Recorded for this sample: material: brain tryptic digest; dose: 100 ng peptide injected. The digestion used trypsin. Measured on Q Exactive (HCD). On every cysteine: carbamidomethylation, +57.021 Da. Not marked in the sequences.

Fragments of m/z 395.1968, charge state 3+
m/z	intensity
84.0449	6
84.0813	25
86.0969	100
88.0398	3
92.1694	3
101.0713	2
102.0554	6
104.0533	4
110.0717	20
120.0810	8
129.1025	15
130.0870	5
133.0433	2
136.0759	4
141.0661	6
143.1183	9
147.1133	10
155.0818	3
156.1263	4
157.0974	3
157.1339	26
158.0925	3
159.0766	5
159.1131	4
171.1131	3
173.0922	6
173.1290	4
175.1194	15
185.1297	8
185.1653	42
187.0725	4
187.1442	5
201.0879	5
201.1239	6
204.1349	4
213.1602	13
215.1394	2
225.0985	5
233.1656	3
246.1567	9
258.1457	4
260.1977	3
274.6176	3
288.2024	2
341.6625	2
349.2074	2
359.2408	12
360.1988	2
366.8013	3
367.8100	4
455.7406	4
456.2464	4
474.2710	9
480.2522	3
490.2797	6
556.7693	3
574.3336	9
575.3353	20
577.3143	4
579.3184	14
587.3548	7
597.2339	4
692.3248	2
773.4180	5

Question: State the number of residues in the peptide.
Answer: Peptide length = 11 residues.

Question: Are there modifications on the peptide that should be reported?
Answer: No, there is none to report.

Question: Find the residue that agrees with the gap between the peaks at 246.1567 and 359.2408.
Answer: Gap 113.0841: leucine or isoleucine (L/I), residue mass 113.0841.

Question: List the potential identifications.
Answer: ADSHGELDLAR
Reliability: 99%
Runners-up: none in contention

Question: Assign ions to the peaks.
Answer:
84.0449: immonium E-H2O
86.0969: immonium L/I
88.0398: immonium D
102.0554: immonium E
110.0717: immonium H
158.0925: y1-NH3
159.0766: a2
175.1194: y1
187.0725: b2
246.1567: y2
359.2408: y3
455.7406: y8++
456.2464: y8++ 13C
474.2710: y4
556.7693: y10++
587.3548: y5
597.2339: b6
773.4180: y7

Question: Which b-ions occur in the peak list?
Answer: b2 and b6.

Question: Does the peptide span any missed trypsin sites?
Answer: Missed cleavages: none.

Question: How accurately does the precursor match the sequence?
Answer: We calculate m/z 395.1949, so the error is +4.8 ppm.